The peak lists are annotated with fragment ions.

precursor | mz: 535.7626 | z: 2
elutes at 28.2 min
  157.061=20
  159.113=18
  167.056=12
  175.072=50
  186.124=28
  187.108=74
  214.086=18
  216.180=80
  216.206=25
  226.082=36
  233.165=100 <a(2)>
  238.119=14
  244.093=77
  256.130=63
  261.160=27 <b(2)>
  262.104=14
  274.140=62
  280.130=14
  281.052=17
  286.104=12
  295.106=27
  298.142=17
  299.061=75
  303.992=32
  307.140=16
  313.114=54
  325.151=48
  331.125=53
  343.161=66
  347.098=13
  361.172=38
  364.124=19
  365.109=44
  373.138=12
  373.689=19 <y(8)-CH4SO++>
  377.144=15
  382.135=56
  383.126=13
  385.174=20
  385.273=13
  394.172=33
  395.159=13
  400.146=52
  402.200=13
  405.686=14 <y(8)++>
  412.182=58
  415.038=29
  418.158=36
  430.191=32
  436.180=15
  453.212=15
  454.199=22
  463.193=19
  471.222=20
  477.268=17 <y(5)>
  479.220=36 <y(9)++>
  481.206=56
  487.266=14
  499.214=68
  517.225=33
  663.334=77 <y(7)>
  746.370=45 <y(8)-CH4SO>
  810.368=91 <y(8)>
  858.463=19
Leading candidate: LFM(ox)GESAATK
Chance of being right: 90%
PTMs: oxidation on M3
Chemical formula: C46H75N11O16S
Precursor mass error: -0.7 ppm
Backbone bonds with an ion: 4 of 9
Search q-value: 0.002
Protein: NADH-ubiquinone oxidoreductase chain 5 (mt-nd5, Q9MIY0)
Precursor neutral mass: 1069.511 Da
Residues the ladder does not order: G4-E5, S6-K10

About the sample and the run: The sample was obtained from Danio rerio. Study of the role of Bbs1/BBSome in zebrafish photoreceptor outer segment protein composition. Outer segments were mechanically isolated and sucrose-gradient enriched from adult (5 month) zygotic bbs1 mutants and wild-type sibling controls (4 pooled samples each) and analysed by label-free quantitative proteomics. Sample details: material: photoreceptor outer segments (retina); genotype: wild type sibling; time: adult, 5 months; extract: sucrose gradient enriched outer segments. The protein sample was treated with trypsin for digestion. MS instrument: Q Exactive HF | fragmentation: HCD.